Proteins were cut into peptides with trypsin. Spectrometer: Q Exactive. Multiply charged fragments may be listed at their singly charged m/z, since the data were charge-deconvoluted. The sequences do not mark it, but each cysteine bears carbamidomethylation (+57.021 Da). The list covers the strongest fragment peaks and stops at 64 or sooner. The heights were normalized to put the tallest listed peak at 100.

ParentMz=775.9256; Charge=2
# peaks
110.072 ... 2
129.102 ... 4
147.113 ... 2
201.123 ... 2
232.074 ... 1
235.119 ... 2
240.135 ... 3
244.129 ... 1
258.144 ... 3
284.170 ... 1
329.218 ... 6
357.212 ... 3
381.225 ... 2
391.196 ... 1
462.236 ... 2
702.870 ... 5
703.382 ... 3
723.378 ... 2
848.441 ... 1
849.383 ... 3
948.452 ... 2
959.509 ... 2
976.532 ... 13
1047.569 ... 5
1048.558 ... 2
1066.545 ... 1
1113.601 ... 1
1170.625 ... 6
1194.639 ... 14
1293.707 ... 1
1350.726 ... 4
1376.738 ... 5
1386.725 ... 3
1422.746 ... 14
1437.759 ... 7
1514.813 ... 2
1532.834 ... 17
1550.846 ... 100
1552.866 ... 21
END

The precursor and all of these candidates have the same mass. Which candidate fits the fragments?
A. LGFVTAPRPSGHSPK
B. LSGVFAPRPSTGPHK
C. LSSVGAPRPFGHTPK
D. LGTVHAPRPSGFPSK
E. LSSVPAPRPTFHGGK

B, LSGVFAPRPSTGPHK. Matched b and y fragment ions: 3 for A, 16 for B, 5 for C, 3 for D and 5 for E.

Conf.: confident
Ion assignments: 110.072 [immonium H], 129.102 [y1-H2O], 147.113 [y1], 201.123 [b2], 240.135 [b3-H2O], 244.129 [int. SGV], 258.144 [b3], 284.170 [y2], 329.218 [a4], 357.212 [b4], 381.225 [y3], 391.196 [int. SGVF], 702.870 [b14 2+], 723.378 [y7], 959.509 [y9-NH3], 976.532 [y9], 1047.569 [y10], 1113.601 [b11], 1170.625 [b12], 1194.639 [y11], 1293.707 [y12], 1350.726 [y13], 1386.725 [b14-H2O], 1437.759 [y14], 1550.846 [parent]